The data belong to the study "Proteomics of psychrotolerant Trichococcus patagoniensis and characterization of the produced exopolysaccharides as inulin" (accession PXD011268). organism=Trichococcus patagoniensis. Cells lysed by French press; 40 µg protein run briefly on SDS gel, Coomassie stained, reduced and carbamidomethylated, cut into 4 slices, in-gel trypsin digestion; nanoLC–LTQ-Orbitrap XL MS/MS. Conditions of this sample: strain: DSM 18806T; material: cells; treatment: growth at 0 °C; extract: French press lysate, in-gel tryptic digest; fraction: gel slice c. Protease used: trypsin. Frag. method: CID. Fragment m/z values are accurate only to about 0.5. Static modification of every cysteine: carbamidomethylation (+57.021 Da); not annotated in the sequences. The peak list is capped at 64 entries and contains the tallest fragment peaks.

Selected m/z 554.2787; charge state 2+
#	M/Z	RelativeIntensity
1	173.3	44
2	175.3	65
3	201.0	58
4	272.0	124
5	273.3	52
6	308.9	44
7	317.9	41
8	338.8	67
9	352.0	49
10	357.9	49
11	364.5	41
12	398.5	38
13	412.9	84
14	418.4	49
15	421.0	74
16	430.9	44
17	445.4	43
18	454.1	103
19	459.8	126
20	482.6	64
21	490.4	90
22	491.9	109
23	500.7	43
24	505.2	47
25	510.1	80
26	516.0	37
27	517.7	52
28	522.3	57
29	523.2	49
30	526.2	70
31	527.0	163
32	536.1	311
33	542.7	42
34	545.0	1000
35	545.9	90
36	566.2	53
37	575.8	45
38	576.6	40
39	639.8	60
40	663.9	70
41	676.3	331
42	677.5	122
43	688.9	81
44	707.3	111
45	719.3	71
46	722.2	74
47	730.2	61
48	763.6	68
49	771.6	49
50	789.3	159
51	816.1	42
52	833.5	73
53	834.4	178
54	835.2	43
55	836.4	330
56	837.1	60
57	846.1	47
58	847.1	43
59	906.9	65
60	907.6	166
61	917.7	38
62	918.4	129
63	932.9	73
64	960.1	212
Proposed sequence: AEAEGYNVVR [fairly confident, 95%]
Mods: none
Chemical formula: C47H74N14O17
Share of listed intensity explained: 34%
Bonds covered: 5 of 9
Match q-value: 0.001
Taxon: Trichococcus patagoniensis
Neutral mass: 1106.543 Da
Peak annotations: [(175.3, "y_1"), (201.0, "b_2"), (272.0, "b_3"), (454.1, "y_8^2"), (545.0, "precursor-H2O^2"), (707.3, "y_6"), (834.4, "b_8"), (835.2, "b_8+i"), (836.4, "y_7"), (907.6, "y_8")]